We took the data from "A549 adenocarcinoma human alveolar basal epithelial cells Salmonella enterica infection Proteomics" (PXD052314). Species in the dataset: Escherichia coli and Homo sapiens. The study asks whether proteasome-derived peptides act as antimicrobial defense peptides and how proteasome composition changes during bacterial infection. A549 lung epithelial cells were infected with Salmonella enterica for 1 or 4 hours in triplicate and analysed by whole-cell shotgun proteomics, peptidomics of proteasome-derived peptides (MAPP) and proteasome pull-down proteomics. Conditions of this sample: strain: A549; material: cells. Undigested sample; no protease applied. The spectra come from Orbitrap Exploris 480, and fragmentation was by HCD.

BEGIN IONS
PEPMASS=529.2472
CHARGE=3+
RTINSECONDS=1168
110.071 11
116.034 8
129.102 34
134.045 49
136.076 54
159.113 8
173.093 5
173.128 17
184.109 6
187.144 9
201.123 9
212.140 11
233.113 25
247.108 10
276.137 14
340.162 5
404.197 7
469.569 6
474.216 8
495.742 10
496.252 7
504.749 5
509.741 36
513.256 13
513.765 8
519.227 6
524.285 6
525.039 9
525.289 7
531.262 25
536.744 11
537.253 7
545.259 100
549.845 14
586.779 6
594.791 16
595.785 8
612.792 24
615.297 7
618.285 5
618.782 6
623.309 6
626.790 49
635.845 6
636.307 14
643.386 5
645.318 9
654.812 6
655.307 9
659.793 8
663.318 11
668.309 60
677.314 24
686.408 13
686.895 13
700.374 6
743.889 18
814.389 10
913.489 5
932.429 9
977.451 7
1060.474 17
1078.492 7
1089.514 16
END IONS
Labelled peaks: 134.05 is y1 | 233.11 is y2 | 276.14 is b2 | 404.20 is b3 | 519.23 is b4 | 509.74 is b9^2 | 1089.51 is b10 | 545.26 is b10^2 | 626.79 is b11^2 | 677.31 is b12^2 | 116.03 is y1-18 | 212.14 is b2-64 | 536.74 is b10-17^2 | 668.31 is b12-18^2 | 173.13 is TV-28 internal | 201.12 is TV internal | 136.08 is immonium Y
Proposed sequence: M[+15.9949]KQDASRNAAYTVD (prob. 0.99)
PTMs: oxidation on M1 | Calculated monoisotopic mass: 1584.7202 Da | Precursor mass error: -0.3 ppm | Share of listed intensity explained: 52% | Bond coverage: 8 of 13 | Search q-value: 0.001 | Protein: Nucleoporin Nup37 (NUP37, Q8NFH4) | Taxon: Homo sapiens | Neutral mass: 1584.720 Da | Residues the ladder does not order: M1-K2, A5-A9